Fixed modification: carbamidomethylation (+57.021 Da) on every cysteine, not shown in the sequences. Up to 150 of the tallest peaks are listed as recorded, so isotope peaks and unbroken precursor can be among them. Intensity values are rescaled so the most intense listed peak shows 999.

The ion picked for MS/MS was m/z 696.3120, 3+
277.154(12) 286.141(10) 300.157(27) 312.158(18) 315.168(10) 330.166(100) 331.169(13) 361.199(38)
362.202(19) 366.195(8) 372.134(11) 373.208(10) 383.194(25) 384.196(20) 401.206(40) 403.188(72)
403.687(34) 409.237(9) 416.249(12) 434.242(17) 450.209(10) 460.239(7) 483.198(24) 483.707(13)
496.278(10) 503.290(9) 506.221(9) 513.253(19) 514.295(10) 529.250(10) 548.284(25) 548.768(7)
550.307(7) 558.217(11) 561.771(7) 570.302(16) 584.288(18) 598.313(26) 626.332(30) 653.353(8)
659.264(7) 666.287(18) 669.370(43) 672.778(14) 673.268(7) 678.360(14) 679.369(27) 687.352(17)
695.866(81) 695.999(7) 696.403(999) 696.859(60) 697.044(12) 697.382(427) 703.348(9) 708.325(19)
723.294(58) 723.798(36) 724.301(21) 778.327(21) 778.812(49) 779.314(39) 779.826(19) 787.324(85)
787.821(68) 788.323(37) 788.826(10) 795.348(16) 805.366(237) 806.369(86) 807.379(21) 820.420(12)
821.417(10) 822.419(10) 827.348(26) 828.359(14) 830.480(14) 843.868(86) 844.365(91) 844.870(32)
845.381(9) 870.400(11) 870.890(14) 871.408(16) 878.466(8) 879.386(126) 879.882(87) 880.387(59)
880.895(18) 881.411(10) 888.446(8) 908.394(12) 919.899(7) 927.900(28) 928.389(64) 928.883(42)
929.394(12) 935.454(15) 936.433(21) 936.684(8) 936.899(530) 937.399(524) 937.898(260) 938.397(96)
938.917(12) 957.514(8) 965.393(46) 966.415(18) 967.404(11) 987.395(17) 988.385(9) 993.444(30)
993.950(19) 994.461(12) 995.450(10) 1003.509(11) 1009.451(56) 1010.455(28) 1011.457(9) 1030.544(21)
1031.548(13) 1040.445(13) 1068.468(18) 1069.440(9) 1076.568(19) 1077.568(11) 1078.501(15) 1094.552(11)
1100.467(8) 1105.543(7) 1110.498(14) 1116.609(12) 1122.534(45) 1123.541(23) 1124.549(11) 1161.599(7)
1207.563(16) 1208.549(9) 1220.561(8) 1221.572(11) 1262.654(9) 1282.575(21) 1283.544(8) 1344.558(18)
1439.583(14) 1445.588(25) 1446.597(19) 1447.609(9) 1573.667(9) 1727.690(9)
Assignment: TLDALQTDELCPCNWTK with a sodium ion in place of a proton (+21.982 Da) (unlocalised)
P(correct): 90%
Taxon: Myxococcus xanthus | Measured neutral mass: 2085.914 Da
Fragment matches: LDA internal (300.157), b3-H2O (312.158), b3 (330.166), b3 M+1 (331.169), PCN internal (372.134), a4 (373.208), b4-H2O (383.194), b4 (401.206), y6++ (403.188), y6++ M+1 (403.687), y3 (434.242), y7++ (483.198), b5-H2O (496.278), b5 (514.295), y4 (548.284), PCNW internal (558.217), PCNWT internal (659.264), y10++ (672.778), y5 (708.325), y11++ (723.294), y11++ M+1 (723.798), y11++ M+2 (724.301), y12-H2O++ (778.327), y12-NH3++ (778.812), y12-NH3++ M+1 (779.314), y12++ (787.324), y12++ M+1 (787.821), y12++ M+2 (788.323), y12++ M+3 (788.826), y6 (805.366), y6 M+1 (806.369), y6 M+2 (807.379), y13++ (843.868), y13++ M+1 (844.365), y13++ M+2 (844.870), y14-NH3++ (870.890), y14++ (879.386), y14++ M+1 (879.882), y14++ M+2 (880.387), y14++ M+3 (880.895), y15-H2O++ (927.900), y15-NH3++ (928.389), y15-NH3++ M+1 (928.883), y15-NH3++ M+2 (929.394), y15++ (936.899), y15++ M+1 (937.399), y15++ M+2 (937.898), y15++ M+3 (938.397), y7 (965.393), y16++ (993.444), y16++ M+1 (993.950), b9 (1009.451), b9 M+1 (1010.455), b9 M+2 (1011.457), y8 (1078.501), b10 (1122.534), b10 M+1 (1123.541), b10 M+2 (1124.549), b11 (1282.575), y10 (1344.558), y11 (1445.588), y11 M+1 (1446.597), y11 M+2 (1447.609), y12 (1573.667)

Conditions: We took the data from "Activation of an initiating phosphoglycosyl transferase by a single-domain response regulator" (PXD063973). Organism(s): Myxococcus xanthus DK 1622. Experimental condition: strain: DK1622 background; material: cells. The sample was digested using trypsin. For these measurements the instrument was Orbitrap Exploris 480 and fragmentation was done by HCD.